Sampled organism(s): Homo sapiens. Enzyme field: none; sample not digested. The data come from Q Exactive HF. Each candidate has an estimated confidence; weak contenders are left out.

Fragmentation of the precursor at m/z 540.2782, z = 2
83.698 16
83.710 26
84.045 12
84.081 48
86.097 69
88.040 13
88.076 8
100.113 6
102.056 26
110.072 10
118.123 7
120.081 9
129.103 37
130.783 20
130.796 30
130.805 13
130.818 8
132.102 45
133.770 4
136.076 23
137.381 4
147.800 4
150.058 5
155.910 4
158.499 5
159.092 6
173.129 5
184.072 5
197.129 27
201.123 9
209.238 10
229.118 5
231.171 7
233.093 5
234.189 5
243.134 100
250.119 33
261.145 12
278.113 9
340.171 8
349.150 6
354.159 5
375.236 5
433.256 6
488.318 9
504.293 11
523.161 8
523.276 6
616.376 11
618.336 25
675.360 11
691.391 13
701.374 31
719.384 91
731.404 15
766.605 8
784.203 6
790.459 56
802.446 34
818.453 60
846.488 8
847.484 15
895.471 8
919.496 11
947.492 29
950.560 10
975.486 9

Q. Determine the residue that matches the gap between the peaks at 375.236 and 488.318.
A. The spacing of 113.082 matches leucine or isoleucine (L/I), whose residue mass is 113.084.

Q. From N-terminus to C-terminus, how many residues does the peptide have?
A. Peptide length = 9 residues.

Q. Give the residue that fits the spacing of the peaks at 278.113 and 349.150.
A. The gap comes to 71.037. The residue that fits is alanine (A), residue mass 71.037.

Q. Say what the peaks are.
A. 84.045 Q-NH3 immonium, 86.097 L/I immonium, 88.040 D immonium, 132.102 y1, 136.076 Y immonium, 250.119 a2, 278.113 b2, 349.150 b3, 375.236 y3, 488.318 y4, 616.376 y5, 731.404 y6, 802.446 y7, 947.492 y8-H2O

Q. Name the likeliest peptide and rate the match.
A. NYADQISRL (confidence 0.99)

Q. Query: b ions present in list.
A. b2 and b3.

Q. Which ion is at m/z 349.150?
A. The annotation at m/z 349.150 is b3, which stands for the first 3 residues (NYA), charge 1+.